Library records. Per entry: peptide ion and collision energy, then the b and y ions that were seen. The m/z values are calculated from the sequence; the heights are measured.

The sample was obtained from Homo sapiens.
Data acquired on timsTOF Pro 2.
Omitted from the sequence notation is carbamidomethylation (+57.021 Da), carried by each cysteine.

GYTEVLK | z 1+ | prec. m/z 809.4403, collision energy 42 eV
mz:260.197 ab:412 y2
mz:322.140 ab:229 b3
mz:359.265 ab:486 y3
mz:451.182 ab:999 b4
mz:488.308 ab:486 y4
mz:550.251 ab:852 b5
mz:663.335 ab:321 b6

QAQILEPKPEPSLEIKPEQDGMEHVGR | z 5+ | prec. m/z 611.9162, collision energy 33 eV
mz:331.209 ab:141 y3
mz:393.190 ab:577 y7++
mz:441.246 ab:295 b4
mz:468.268 ab:423 y4
mz:597.310 ab:371 y5
mz:627.780 ab:474 y11++
mz:728.351 ab:141 y6
mz:785.372 ab:282 y7
mz:869.433 ab:999 y15++
mz:900.399 ab:320 y8
mz:961.475 ab:819 y17++
mz:1025.997 ab:423 y18++
mz:1028.458 ab:141 y9
mz:1074.523 ab:269 y19++
mz:1254.553 ab:307 y11

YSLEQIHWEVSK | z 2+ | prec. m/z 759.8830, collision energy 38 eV
mz:251.103 ab:159 b2
mz:333.213 ab:967 y3
mz:364.187 ab:999 b3
mz:462.256 ab:365 y4
mz:621.288 ab:365 b5
mz:648.335 ab:698 y5
mz:734.372 ab:587 b6
mz:785.394 ab:587 y6
mz:871.431 ab:872 b7
mz:1155.579 ab:174 y9

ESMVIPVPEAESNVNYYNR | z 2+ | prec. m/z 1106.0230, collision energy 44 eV
mz:348.122 ab:64 b3
mz:447.191 ab:335 b4
mz:452.225 ab:219 y3
mz:560.275 ab:999 b5
mz:615.289 ab:393 y4
mz:657.328 ab:297 b6
mz:729.331 ab:490 y5
mz:756.396 ab:142 b7
mz:828.400 ab:187 y6
mz:1651.771 ab:64 y14

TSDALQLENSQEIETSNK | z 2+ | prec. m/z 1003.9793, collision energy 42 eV
mz:261.156 ab:362 y2
mz:304.114 ab:362 b3
mz:348.188 ab:368 y3
mz:375.151 ab:350 b4
mz:449.235 ab:718 y4
mz:488.235 ab:999 b5
mz:578.278 ab:356 y5
mz:616.294 ab:306 b6
mz:691.362 ab:187 y6
mz:729.378 ab:281 b7
mz:820.405 ab:181 y7
mz:858.420 ab:169 b8
mz:972.463 ab:194 b9
mz:1035.495 ab:162 y9
mz:1059.495 ab:62 b10
mz:1149.538 ab:156 y10
mz:1278.581 ab:312 y11

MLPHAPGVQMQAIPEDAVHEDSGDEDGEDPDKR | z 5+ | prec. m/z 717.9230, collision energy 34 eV
mz:303.214 ab:536 y2
mz:408.696 ab:449 y7++
mz:466.245 ab:999 b9++
mz:479.243 ab:695 b4
mz:515.294 ab:695 y4
mz:550.281 ab:622 b5
mz:595.794 ab:869 b11++
mz:630.321 ab:362 y5
mz:631.313 ab:579 b12++
mz:717.784 ab:898 y13++
mz:803.423 ab:348 b8
mz:850.835 ab:637 y15++
mz:931.482 ab:319 b9
mz:993.401 ab:565 y18++
mz:1057.923 ab:362 y19++
mz:1106.449 ab:637 y20++
mz:1175.481 ab:145 y10
mz:1190.581 ab:550 b11

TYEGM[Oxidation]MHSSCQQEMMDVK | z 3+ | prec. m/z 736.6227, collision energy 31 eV
mz:265.118 ab:785 b2
mz:361.208 ab:178 y3
mz:394.161 ab:553 b3
mz:451.182 ab:696 b4
mz:623.289 ab:482 y5
mz:728.768 ab:999 b12++
mz:729.258 ab:945 b6
mz:907.854 ab:464 y15++
mz:972.375 ab:874 y16++

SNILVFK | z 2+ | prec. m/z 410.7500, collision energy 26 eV
mz:294.181 ab:999 y2
mz:315.166 ab:192 b3
mz:393.250 ab:623 y3
mz:428.250 ab:496 b4
mz:506.334 ab:663 y4
mz:619.418 ab:168 y5
mz:733.461 ab:216 y6